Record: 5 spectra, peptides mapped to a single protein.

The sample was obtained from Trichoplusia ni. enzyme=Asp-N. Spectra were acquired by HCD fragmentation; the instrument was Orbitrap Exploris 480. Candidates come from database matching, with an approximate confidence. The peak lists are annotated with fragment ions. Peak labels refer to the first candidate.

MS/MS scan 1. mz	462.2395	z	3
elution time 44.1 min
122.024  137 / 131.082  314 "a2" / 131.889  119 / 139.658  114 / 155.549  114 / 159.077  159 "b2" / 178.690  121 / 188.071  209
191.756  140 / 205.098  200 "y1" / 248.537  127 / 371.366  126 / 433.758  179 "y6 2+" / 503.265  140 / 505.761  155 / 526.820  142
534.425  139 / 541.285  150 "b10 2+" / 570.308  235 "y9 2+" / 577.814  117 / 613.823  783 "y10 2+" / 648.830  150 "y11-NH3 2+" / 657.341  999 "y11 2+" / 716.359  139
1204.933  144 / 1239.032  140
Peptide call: ASSGTDRRLHVW
Estimated confidence: 99%
Not ruled out: none close

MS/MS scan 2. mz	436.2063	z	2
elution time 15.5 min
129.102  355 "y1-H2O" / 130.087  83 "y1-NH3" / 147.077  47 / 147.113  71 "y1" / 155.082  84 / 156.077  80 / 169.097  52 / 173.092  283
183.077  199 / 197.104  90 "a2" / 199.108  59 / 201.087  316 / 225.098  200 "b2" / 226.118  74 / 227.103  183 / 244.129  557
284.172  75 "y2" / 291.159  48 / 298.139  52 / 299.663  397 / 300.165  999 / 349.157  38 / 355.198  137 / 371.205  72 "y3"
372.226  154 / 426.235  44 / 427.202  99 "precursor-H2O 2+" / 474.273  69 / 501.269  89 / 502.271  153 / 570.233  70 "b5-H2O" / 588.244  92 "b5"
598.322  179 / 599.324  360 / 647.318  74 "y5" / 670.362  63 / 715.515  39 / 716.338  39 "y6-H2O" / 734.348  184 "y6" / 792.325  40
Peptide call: HSFESHK
Estimated confidence: 99%
Not ruled out: none close

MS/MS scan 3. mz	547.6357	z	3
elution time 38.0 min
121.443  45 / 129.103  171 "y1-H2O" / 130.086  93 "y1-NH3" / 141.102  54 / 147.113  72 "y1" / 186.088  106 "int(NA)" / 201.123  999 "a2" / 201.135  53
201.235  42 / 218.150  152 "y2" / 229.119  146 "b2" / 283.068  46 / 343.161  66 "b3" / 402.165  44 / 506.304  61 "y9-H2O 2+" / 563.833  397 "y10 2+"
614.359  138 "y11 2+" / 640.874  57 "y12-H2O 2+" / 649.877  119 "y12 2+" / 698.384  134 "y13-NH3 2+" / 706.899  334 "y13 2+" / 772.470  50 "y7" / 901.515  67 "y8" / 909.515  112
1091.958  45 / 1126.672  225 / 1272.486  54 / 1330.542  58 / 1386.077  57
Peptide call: DINATPKEGRVIEAK
Estimated confidence: 99%
Not ruled out: none close

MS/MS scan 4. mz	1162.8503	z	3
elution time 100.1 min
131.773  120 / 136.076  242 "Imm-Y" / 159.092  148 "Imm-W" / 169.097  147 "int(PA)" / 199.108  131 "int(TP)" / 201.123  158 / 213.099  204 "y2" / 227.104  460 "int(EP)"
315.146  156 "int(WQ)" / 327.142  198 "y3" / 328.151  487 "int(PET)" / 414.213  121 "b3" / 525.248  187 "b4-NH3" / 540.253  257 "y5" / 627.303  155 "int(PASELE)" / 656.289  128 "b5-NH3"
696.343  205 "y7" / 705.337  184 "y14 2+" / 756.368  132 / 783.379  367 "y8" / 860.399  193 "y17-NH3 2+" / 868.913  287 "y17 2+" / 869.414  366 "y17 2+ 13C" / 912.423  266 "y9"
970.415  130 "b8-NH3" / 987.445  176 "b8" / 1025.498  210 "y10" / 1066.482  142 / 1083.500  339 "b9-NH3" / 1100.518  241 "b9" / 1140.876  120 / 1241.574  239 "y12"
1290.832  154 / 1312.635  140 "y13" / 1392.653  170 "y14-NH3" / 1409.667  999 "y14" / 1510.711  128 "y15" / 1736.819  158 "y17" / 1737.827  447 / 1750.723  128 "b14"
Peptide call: QVWQMAENIYNDEEPETPASELESGVNVNHG
Estimated confidence: 99%
Not ruled out: none close

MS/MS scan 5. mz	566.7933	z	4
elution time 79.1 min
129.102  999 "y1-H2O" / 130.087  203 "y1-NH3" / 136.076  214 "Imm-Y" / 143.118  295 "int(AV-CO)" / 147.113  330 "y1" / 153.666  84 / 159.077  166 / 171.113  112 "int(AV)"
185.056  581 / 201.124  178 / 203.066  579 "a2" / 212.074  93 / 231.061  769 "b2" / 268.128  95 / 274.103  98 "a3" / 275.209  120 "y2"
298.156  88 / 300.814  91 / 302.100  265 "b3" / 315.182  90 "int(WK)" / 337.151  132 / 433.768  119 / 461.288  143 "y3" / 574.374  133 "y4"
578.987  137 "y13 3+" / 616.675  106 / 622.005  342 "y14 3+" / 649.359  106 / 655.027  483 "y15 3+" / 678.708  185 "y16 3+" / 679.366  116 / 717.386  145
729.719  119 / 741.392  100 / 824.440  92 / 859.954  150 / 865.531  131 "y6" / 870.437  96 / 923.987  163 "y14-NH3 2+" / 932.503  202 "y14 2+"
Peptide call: DDAVEERVINEEYKIWKK
Estimated confidence: 99%
Not ruled out: none close

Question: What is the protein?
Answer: Probable histone-binding protein Caf1 (LOC113509042, A0A7E5X604).

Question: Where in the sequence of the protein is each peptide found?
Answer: DDAVEERVINEEYKIWKK (11-28), DINATPKEGRVIEAK (208-222), HSFESHK (313-319), ASSGTDRRLHVW (336-347), QVWQMAENIYNDEEPETPASELESGVNVNHG (402-432).

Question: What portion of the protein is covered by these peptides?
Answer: 19% of the protein: 83 of 432 residues.